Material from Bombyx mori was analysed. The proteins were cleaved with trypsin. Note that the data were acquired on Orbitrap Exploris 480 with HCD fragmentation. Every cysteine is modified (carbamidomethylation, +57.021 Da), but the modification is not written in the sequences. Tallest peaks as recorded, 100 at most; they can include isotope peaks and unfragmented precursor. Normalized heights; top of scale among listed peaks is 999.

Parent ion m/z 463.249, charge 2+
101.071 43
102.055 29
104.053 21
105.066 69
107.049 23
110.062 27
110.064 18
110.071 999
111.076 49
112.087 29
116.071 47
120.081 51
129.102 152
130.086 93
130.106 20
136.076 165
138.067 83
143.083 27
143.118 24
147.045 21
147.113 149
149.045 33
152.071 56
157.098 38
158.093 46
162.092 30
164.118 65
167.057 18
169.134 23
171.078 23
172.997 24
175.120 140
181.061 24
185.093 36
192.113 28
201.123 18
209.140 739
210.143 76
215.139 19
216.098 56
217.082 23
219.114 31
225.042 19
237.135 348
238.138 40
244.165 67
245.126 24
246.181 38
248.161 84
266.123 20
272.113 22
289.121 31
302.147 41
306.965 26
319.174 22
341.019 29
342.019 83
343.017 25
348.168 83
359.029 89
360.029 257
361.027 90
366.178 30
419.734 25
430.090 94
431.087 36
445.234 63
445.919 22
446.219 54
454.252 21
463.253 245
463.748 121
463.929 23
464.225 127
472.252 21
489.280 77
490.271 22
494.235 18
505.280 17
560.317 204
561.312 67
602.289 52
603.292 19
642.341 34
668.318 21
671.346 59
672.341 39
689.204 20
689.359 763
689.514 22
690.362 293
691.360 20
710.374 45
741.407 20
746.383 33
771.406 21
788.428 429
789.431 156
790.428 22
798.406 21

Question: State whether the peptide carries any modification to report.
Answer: No reportable modification.

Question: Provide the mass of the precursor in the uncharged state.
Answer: The calculation (m/z − 1.00728) × 2 returns 924.483 Da.

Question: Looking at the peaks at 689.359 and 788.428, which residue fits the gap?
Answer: They sit 99.069 apart, and that matches valine (V) (residue mass 99.068).

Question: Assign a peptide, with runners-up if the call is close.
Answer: HVEAGLGSR
Probability correct: 0.90

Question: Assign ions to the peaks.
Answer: 175.120 -> y1, 319.174 -> y3, 489.280 -> y5, 560.317 -> y6, 689.359 -> y7, 788.428 -> y8, 237.135 -> b2, 366.178 -> b3, 219.114 -> b4++, 494.235 -> b5, 158.093 -> y1-NH3, 245.126 -> y2-NH3, 302.147 -> y3-NH3, 472.252 -> y5-NH3, 671.346 -> y7-H2O, 771.406 -> y8-NH3, 348.168 -> b3-H2O, 209.140 -> a2, 102.055 -> imm E, 110.071 -> imm H, 112.087 -> imm R-NH3, 111.076 -> imm H iso1, 210.143 -> a2 iso1, 238.138 -> b2 iso1, 690.362 -> y7 iso1, 691.360 -> y7 iso2, 789.431 -> y8 iso1, 790.428 -> y8 iso2

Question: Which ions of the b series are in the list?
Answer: b2, b3, b4 and b5.

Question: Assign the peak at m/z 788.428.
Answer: The peak at m/z 788.428 is assigned to y8, which represents the last 8 residues (VEAGLGSR), charge 1+.